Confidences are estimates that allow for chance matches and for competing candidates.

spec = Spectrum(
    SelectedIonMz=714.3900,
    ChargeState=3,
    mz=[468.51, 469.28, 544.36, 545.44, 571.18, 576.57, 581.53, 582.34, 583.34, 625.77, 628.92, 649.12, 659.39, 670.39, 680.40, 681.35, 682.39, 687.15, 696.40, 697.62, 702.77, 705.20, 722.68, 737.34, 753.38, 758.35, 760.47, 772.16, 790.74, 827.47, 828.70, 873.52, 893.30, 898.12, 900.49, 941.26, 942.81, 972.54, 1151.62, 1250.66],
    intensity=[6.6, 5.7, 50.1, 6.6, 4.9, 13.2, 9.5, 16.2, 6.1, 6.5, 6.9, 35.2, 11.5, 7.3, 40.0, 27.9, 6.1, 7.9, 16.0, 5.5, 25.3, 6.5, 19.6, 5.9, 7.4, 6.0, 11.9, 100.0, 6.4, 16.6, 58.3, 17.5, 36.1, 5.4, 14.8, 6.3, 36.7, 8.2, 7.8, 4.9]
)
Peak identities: 544.36 y5, 545.44 y5 13C, 576.57 b10-18^2+, 582.34 b5-17, 583.34 b5-17 13C, 649.12 y12^2+, 659.39 y6, 670.39 a6, 680.40 b6-18, 722.68 y13^2+, 760.47 y7, 772.16 y14^2+, 827.47 b7-18, 828.70 y15^2+, 873.52 y8, 893.30 y16^2+, 942.81 y17^2+, 972.54 y9, 1151.62 b10-18, 1250.66 b11-18
First choice: QEVELVFPNLVLTDPDGKK (99%)
PTMs: none; Precursor error: +3.1 ppm; Matched intensity: 73%; From protein: Tail fiber domain-containing protein (GAN91_03070, A0A1G1U954); Position in protein: 162-180; Species: Bacteroides thetaiotaomicron; Stretches of unproven order: Q1-E2, P8-L10, P15-K19

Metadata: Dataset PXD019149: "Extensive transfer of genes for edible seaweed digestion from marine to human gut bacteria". Sample species: Bacteroides thetaiotaomicron. Sample details: strain: 3731. The proteins had been digested by trypsin. Instrument: LTQ Orbitrap Classic. Fragments were measured at unit resolution, so match them within 0.5 m/z.